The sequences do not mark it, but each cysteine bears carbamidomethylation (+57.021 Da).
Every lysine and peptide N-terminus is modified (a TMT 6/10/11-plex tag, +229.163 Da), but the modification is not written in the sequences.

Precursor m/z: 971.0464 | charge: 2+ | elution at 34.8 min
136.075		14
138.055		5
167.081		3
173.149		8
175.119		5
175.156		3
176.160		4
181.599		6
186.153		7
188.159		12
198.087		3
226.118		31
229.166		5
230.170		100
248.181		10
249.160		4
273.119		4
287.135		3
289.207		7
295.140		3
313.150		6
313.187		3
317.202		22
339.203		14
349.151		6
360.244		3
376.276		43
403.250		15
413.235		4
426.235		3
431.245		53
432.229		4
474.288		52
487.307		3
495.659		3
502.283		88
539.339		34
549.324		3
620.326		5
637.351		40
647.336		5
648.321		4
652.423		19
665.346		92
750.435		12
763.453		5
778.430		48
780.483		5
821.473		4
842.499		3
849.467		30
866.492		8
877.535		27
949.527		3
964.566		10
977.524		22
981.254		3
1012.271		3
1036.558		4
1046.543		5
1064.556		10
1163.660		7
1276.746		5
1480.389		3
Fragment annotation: {"imm. Y": 136.075, "int(PQ)": 226.118, "whole tag": 230.170, "int(AQS)": 287.135, "a1": 289.207, "int(QSP-H2O)": 295.140, "int(QSP)": 313.150, "int(LAQ)": 313.187, "b1": 317.202, "int(PQL)": 339.203, "int(NAY)": 349.151, "y1": 376.276, "a2": 403.250, "b2-H2O": 413.235, "int(SPQL)": 426.235, "b2": 431.245, "a3": 474.288, "b3": 502.283, "y2": 539.339, "a4": 637.351, "b4-H2O": 647.336, "b4-NH3": 648.321, "y3": 652.423, "b4": 665.346, "a5": 750.435, "y4-NH3": 763.453, "b5": 778.430, "y4": 780.483, "a6": 821.473, "b6": 849.467, "y5": 877.535, "a7": 949.527, "y6": 964.566, "b7": 977.524, "a8": 1036.558, "b8-H2O": 1046.543, "b8": 1064.556, "y8": 1163.660, "y9": 1276.746}
Peptide candidates:
1. SNAYLAQSPQLYK	high
Modified residues: only the fixed ones
Formula: C83[13C]8H143N19[15N]2O25
Monoisotopic mass: 1940.0773 Da
Precursor error: +0.5 ppm
Explained intensity: 88%
Bond coverage: 12 of 12
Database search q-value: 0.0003
Residues whose order the peaks leave open: none

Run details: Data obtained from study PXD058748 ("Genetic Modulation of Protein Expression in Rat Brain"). Sample source (organism): Rattus norvegicus. Experimental condition: material: whole brain. Proteolysis was carried out with trypsin. Recorded with HCD fragmentation (instrument: Orbitrap Fusion).